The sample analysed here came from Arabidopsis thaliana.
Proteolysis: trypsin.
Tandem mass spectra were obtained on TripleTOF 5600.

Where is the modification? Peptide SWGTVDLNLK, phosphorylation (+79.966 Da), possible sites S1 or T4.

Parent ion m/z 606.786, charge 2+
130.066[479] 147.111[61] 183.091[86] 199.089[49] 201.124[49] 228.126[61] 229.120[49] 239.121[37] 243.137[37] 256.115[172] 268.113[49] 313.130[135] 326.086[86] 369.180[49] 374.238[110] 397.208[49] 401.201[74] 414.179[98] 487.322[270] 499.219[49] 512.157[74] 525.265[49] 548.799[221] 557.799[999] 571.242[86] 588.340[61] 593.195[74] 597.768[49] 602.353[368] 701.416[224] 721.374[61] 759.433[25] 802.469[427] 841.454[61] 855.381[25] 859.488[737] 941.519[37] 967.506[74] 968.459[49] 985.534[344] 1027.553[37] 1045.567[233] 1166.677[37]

The fragment evidence, y7 at 802.469, y8 at 859.488 and y9 at 1045.567, agrees with S1 but not with T4. The modification is assigned to S1: S(+79.97)WGTVDLNLK.

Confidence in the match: 0.99
Peak assignments: y1 147.111; internal TV 201.124; internal DL 229.120; b3-98 313.130; a2 326.086; y3 374.238; b4-98 414.179; y4 487.322; b4 512.157; parent-98^2 557.799; y5 602.353; y6 701.416; y7 802.469; y8 859.488; y9-18 1027.553; y9 1045.567